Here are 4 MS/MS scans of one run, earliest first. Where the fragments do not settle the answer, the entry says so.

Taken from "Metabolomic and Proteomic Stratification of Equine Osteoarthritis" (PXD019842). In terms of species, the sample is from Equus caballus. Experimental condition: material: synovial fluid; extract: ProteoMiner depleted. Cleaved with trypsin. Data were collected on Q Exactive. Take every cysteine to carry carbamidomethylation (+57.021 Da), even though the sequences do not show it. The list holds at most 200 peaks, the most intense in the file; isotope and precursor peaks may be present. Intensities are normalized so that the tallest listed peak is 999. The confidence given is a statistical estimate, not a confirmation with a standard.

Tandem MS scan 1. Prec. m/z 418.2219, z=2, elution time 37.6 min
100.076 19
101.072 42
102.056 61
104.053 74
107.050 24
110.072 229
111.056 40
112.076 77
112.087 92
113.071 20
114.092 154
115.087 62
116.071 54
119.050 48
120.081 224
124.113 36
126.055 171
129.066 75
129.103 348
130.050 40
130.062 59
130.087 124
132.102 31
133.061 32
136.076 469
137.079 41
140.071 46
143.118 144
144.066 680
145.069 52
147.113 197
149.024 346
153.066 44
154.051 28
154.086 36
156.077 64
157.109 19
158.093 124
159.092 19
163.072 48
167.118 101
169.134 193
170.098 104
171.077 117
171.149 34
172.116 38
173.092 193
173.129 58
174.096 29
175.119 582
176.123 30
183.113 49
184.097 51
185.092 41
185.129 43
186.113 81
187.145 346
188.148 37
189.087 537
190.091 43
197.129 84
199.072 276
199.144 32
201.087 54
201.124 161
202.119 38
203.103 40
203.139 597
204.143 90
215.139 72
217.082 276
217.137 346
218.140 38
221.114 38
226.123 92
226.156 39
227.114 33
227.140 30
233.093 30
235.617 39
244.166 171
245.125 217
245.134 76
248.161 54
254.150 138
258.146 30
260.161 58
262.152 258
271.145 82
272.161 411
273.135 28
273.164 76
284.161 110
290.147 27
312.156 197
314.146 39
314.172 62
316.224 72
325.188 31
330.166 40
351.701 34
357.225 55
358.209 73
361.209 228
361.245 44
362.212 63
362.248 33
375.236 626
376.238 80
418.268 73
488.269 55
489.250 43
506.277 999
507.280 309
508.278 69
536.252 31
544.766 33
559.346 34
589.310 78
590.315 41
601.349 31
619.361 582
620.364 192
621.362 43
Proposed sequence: DTLMISR
Probability correct: 85%
Lower-ranked matches: none of these, 15%
Modifications: none
Neutral mass: 834.429 Da
Annotation:
ion	m/z
imm(M)	104.053
imm(R-NH3)	112.087
y1-H2O	157.109
y1-NH3	158.093
y1	175.119
y1 isotope	176.123
a2	189.087
a2 isotope	190.091
b2-H2O	199.072
b2	217.082
y2-NH3	245.125
y2	262.152
b3-H2O	312.156
b3	330.166
y6-H2O 2+	351.701
y3-H2O	357.225
y3-NH3	358.209
y3	375.236
y3 isotope	376.238
y4-H2O	488.269
y4-NH3	489.250
y4	506.277
y4 isotope	507.280
y5-H2O	601.349
y5	619.361
y5 isotope	620.364
y5 2nd isotope	621.362

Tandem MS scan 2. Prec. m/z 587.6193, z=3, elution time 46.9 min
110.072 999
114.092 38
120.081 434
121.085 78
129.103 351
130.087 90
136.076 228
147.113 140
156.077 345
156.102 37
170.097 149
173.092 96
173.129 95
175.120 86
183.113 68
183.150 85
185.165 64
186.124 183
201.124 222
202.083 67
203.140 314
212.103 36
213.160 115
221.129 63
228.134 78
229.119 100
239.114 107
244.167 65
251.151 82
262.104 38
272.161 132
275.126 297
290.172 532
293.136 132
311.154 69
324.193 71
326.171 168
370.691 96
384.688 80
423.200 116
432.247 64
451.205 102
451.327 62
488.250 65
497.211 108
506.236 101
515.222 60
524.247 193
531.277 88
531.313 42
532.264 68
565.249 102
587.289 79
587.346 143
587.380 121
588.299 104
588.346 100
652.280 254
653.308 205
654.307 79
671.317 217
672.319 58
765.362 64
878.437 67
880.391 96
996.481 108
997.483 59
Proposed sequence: GDIHTFPLDLSNSAHH
Probability correct: 99%
Modifications: none
Neutral mass: 1759.836 Da
Annotation:
ion	m/z
imm(H)	110.072
imm(F)	120.081
imm(F) isotope	121.085
y1	156.077
internal LS-CO	173.129
internal LS-H2O	183.113
internal LS	201.124
internal SN	202.083
b4 2+	212.103
internal DI	229.119
internal HT	239.114
internal IH	251.151
y2-H2O	275.126
y2	293.136
internal PLD	326.171
b7 2+	384.688
b4	423.200
y4	451.205
b5-H2O	506.236
b5	524.247
y5	565.249
y6	652.280
b6-H2O	653.308
b6-H2O isotope	654.307
b6	671.317
b6 isotope	672.319
y7	765.362
y8	880.391
b9	996.481
b9 isotope	997.483

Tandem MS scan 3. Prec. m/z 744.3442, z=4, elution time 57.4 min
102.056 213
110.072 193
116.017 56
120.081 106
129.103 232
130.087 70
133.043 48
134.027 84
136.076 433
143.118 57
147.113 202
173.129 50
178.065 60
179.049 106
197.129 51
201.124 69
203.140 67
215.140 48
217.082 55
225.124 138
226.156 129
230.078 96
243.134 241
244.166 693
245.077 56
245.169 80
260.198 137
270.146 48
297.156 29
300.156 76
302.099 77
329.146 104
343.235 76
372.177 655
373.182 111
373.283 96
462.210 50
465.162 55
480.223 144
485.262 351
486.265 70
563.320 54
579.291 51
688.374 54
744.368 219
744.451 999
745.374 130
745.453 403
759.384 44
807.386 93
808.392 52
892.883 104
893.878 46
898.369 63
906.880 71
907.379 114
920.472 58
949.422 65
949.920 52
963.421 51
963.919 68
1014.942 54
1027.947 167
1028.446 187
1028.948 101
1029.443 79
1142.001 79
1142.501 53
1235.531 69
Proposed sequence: no confident match
Neutral mass: 2973.348 Da

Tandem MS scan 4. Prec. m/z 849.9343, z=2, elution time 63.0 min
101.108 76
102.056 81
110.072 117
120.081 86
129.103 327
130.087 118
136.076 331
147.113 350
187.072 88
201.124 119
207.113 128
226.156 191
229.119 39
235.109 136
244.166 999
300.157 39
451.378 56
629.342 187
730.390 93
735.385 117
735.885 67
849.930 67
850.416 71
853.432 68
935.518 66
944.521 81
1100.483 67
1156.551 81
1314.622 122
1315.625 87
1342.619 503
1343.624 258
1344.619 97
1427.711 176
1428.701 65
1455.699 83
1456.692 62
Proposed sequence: ADLSYDVGVSALEIPK with a sodium ion in place of a proton (+21.982 Da) (unlocalised)
Probability correct: 40%
Lower-ranked matches: none of these, 60%
Neutral mass: 1697.854 Da
Annotation:
ion	m/z
imm(K)	101.108
imm(E)	102.056
y1-H2O	129.103
y1-NH3	130.087
imm(Y)	136.076
y1	147.113
b2	187.072
internal LS	201.124
y2-H2O	226.156
internal DL	229.119
y2	244.166
b3	300.157
parent 2+	849.930
b11	1100.483
a13	1314.622
a13 isotope	1315.625
b13	1342.619
b13 isotope	1343.624
b13 2nd isotope	1344.619
a14	1427.711
b14	1455.699
b14 isotope	1456.692